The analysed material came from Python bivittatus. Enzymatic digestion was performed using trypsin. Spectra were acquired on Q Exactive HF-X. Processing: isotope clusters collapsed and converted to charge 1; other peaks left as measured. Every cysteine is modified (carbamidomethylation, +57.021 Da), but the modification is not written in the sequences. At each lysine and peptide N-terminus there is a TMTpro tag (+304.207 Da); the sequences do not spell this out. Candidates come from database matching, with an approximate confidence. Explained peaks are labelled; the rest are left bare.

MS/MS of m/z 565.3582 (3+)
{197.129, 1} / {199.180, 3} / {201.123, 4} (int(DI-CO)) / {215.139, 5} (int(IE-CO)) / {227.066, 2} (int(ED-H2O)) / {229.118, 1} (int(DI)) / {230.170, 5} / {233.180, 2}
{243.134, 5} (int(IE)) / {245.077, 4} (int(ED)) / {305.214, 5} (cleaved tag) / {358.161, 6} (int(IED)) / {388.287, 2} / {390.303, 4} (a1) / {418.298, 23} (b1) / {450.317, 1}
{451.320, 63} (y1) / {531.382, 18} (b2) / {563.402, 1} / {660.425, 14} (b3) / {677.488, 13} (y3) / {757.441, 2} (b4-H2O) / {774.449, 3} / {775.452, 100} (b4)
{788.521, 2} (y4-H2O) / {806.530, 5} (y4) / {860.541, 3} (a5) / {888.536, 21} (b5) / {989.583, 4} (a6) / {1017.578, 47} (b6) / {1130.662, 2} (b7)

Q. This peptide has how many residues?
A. Number of residues: 9.

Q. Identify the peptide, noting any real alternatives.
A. IIEDIEILK [0.99]